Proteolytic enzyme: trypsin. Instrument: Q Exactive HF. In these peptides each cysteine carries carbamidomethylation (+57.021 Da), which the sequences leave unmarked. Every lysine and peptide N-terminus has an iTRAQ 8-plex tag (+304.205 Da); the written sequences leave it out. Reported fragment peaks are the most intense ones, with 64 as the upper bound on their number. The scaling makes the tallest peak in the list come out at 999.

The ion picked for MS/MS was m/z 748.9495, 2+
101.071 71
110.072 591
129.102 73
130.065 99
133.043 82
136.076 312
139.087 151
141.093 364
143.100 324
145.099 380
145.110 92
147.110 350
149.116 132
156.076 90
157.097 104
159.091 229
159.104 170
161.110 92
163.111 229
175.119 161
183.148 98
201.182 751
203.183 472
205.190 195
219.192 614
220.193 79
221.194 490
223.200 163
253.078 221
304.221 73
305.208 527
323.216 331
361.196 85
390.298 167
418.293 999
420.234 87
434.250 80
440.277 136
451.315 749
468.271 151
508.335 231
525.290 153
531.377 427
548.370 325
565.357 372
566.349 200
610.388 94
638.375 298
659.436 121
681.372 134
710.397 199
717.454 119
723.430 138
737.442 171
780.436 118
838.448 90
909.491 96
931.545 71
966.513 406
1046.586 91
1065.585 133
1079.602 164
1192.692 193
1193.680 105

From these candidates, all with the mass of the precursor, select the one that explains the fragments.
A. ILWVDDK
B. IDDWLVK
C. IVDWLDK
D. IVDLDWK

ILWVDDK, listed as A. Matched b and y fragment ions: 11 for A, 4 for B, 6 for C and 4 for D.

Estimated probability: 99%
Peak assignments: 418.293 b(1)+ | 451.315 y(1)+ | 305.208 tag ion | 531.377 b(2)+ | 966.513 y(5)+ | 159.091 imm W | 566.349 y(2)+ | 390.298 a(1)+ | 1079.602 y(6)+ | 681.372 y(3)+ | 717.454 b(3)+ | 780.436 y(4)+ | 1046.586 b(6)+ | 931.545 b(5)+